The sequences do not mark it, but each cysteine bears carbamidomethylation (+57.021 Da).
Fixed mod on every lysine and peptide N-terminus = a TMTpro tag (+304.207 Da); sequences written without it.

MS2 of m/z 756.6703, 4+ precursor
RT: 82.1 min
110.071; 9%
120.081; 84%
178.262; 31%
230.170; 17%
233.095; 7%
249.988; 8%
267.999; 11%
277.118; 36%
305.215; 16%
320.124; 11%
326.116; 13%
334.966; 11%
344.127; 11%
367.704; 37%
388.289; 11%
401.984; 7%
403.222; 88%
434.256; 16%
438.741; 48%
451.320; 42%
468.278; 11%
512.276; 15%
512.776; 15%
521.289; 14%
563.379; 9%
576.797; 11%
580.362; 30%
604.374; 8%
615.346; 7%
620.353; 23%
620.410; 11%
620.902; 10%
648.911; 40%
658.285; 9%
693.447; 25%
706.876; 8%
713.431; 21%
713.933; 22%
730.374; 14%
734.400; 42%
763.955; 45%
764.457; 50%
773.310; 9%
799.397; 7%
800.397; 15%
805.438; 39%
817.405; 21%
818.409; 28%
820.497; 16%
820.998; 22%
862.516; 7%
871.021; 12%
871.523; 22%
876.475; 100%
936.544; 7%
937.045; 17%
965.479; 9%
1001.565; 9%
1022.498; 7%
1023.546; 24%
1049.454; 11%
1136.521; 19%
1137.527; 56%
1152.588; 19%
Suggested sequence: ESVNAAFEMTLTEGNKLEK [99%]
Chemical formula: C114[13C]21H222N26[15N]6O42S
Monoisotopic mass: 3022.6467 Da
Error: +1.8 ppm
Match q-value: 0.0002
Organism: Mus musculus
Precursor neutral mass: 3022.652 Da
Explained peaks:
y1 451.320
y2 580.362
y3 693.447
y4++ 563.379
y6++ 648.911
y7++ 713.431
y8++ 763.955
y9++ 820.497
y10++ 871.021
y11++ 936.544
b1 434.256
b2 521.289
b3 620.353
b4 734.400
b5 805.438
b6 876.475
b7 1023.546
b8 1152.588
y10-NH3++ 862.516
int MT 233.095
int FE 277.118
int GNK 604.374
imm(F) 120.081
intact tag 305.215
y7++ 13C 713.933
y8++ 13C 764.457
y9++ 13C 820.998
y10++ 13C 871.523

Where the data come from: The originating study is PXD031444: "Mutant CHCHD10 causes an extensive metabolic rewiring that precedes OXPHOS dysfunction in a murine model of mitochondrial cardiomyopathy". Sample: Mus musculus. Experimental condition: material: heart. Protease for the digest: trypsin. Fragmentation was carried out by HCD, with Orbitrap Fusion Lumos as the instrument.